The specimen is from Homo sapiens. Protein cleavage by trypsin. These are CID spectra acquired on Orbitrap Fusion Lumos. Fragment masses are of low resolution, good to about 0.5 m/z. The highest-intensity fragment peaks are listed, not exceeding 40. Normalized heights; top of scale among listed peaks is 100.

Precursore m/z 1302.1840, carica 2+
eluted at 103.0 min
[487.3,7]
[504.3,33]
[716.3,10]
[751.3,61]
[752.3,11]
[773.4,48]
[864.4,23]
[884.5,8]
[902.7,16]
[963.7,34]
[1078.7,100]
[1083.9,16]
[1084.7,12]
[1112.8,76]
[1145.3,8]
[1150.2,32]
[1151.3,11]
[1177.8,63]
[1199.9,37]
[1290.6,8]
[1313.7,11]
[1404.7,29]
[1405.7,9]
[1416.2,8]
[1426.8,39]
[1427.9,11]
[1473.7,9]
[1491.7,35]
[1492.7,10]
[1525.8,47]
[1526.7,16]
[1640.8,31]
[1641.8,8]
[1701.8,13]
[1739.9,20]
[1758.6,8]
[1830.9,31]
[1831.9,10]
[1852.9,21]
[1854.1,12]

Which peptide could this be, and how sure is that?
#1 [TMT6plex]-DGYADIVDVLNSPLEGPDQK[TMT6plex] | 0.99

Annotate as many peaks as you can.
487.3 y2-NH3; 504.3 y2; 716.3 y4; 751.3 b5; 752.3 b5 isotope; 773.4 y5; 864.4 b6; 884.5 y6-H2O; 963.7 b7; 1290.6 b10; 1313.7 y10; 1404.7 b11; 1405.7 b11 isotope; 1426.8 y11; 1427.9 y11 isotope; 1473.7 b12-H2O; 1491.7 b12; 1492.7 b12 isotope; 1525.8 y12; 1526.7 y12 isotope; 1640.8 y13; 1641.8 y13 isotope; 1701.8 b14; 1739.9 y14; 1830.9 b15; 1831.9 b15 isotope; 1852.9 y15; 1854.1 y15 isotope

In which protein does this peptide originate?
Acyl-coenzyme A thioesterase 1 (ACOT1, Q86TX2), residues 287 to 306 (shared; other genes: 1).